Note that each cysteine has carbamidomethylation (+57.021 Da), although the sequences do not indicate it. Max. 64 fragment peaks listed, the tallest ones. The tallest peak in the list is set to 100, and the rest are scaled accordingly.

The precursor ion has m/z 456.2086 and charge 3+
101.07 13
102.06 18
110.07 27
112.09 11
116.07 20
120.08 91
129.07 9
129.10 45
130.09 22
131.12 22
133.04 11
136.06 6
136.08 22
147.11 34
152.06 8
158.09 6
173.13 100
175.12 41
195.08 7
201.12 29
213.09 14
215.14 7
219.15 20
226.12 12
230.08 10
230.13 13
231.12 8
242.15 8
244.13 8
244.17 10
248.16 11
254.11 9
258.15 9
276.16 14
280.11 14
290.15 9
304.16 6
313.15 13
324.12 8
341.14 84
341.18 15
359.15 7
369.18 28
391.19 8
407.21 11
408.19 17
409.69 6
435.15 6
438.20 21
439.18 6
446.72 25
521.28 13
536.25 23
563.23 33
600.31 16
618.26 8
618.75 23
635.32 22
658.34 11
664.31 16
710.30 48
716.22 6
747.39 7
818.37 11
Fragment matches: 101.07 = Q immonium, 110.07 = H immonium, 116.07 = y2-NH3^2+, 120.08 = F immonium, 129.10 = y1-H2O, 130.09 = y1-NH3, 133.04 = C(cam) immonium, 147.11 = y1, 242.15 = b2, 248.16 = y2, 408.19 = y3, 409.69 = y6^2+, 521.28 = y4, 563.23 = y8^2+, 618.26 = y9-H2O^2+, 618.75 = y9-NH3^2+, 658.34 = y5, 818.37 = y6
Candidate: LQCFCHLCTK, 0.99
Formula: C57H91N17O16S3; Theoretical neutral mass: 1365.5992 Da; Precursor error: +3.5 ppm; Intensity explained: 33%; Cleavages seen: 7 of 9; Protein: TGF-beta receptor type-1 (TGFBR1, P36897); Protein positions: 34-43; Organism: Homo sapiens; Measured neutral mass: 1365.604 Da; Stretches of unproven order: L1-Q2, C3-F4

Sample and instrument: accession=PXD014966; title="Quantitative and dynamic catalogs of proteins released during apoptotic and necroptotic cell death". Sample organism: Homo sapiens. Sample details: time: 3 h; method: label-free. Protease: trypsin. The method of fragmentation was HCD.